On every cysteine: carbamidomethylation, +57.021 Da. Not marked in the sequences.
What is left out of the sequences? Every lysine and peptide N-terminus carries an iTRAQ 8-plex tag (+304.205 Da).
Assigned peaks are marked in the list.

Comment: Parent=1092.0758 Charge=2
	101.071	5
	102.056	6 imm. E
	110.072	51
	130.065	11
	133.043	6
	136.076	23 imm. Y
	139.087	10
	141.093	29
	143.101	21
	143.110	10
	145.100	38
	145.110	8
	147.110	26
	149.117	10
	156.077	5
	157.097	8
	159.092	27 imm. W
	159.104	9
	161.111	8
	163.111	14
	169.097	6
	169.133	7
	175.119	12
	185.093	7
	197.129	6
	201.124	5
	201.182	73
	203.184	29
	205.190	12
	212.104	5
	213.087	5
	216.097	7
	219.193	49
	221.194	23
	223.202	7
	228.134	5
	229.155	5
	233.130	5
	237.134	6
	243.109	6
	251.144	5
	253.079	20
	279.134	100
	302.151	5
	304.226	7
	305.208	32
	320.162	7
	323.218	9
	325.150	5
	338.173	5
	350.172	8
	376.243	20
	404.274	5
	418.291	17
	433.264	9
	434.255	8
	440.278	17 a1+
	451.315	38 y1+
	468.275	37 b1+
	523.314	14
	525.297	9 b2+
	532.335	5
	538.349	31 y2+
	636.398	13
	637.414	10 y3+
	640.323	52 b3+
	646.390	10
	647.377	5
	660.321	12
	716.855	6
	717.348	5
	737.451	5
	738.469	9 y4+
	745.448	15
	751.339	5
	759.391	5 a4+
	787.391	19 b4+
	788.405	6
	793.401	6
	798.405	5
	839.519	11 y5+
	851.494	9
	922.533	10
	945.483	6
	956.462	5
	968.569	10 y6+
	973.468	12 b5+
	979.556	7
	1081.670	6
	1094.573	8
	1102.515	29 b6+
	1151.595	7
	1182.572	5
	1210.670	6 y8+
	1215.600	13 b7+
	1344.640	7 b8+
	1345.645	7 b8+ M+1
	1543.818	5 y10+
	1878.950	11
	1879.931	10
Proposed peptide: YGDFWEIETTVSK (prob. 99%)
Modifications: only the fixed ones; Calculated monoisotopic mass: 2182.1408 Da; Share of listed intensity explained: 27%; Observed mass: 2182.137 Da

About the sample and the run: Sample: Penaeus vannamei. Sample details: material: hepatopancreas; treatment: white spot syndrome virus infection; time: 12 h post infection. Peptides were produced with trypsin as the protease. Measured on Q Exactive HF.